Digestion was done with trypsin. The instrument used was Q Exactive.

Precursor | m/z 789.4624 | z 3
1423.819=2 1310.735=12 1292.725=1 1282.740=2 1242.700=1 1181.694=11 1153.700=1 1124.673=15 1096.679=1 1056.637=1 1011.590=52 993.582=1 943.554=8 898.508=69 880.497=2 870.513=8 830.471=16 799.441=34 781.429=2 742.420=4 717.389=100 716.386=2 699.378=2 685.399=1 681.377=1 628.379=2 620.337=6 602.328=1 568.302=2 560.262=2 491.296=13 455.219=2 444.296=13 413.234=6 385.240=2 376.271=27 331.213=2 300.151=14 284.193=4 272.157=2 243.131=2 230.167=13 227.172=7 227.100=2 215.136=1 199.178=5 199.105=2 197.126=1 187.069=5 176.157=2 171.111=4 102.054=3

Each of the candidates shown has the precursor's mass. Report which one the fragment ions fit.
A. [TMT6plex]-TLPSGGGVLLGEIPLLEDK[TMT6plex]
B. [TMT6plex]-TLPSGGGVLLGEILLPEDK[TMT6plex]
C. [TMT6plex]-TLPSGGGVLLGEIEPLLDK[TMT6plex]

The answer is B, [TMT6plex]-TLPSGGGVLLGEILLPEDK[TMT6plex]. Matched fragment ions of the b and y series: 18 for A, 20 for B and 17 for C.

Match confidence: very high
Marked peaks: 717.389 is y4; 898.508 is b8; 1011.590 is b9; 799.441 is b7; 376.271 is y1; 830.471 is y5; 1124.673 is b10; 300.151 is LGE internal; 444.296 is b2; 230.167 is tag ion; 491.296 is y2; 1310.735 is b12; 1181.694 is b11; 870.513 is a8; 943.554 is y6; 227.172 is LL internal; 620.337 is y3; 413.234 is LLGE internal; 199.178 is LL-CO internal; 187.069 is GE internal; 171.111 is LG internal; 284.193 is LLG internal; 742.420 is b6; 102.054 is imm(E); 199.105 is PE-CO internal; 331.213 is b1; 699.378 is y4-H2O; 227.100 is PE internal; 1423.819 is b13; 880.497 is b8-H2O; 628.379 is b4; 1282.740 is a12; 455.219 is PSGGGV internal; 781.429 is b7-H2O; 243.131 is EI internal; 1153.700 is a11; 1242.700 is y9; 993.582 is b9-H2O; 215.136 is EI-CO internal; 685.399 is b5; 1292.725 is b12-H2O; 1056.637 is y7; 602.328 is y3-H2O; 1096.679 is a10